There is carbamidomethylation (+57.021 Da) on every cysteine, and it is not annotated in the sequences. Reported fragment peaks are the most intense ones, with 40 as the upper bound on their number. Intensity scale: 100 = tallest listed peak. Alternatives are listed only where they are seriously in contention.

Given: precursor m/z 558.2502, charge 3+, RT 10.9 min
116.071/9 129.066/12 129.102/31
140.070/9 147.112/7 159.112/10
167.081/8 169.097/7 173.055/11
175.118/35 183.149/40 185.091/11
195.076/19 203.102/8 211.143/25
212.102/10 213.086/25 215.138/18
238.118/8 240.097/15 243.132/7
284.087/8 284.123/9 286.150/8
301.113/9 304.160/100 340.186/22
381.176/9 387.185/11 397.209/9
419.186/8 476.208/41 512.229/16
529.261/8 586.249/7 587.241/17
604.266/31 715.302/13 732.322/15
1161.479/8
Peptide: ETAPLEGDQQQGDER, confident, 99%
Mods: none; Mass error: -2.9 ppm; Cleavages seen: 7 of 14; Taxon: Mus musculus; Measured neutral mass: 1671.729 Da
Identified fragments: 169.097: internal AP, 173.055: internal GD, 175.118: y1, 183.149: internal PL-CO, 203.102: a2, 211.143: internal PL, 213.086: b2-H2O, 215.138: internal LE-CO, 243.132: internal LE, 284.123: b3-H2O, 286.150: y2-H2O, 301.113: internal GDQ, 304.160: y2, 340.186: internal PLE, 381.176: b4-H2O, 397.209: internal PLEG, 419.186: y3, 476.208: y4, 587.241: y5-NH3, 604.266: y5, 715.302: y6-NH3, 732.322: y6, 1161.479: y10

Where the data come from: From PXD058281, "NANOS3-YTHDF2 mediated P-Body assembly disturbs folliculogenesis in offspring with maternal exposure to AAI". The sample was obtained from Mus musculus. Recorded for this sample: extract: DDX6 immunoprecipitation. Digestion was done with trypsin. Spectra were acquired by HCD fragmentation; the instrument was Q Exactive HF.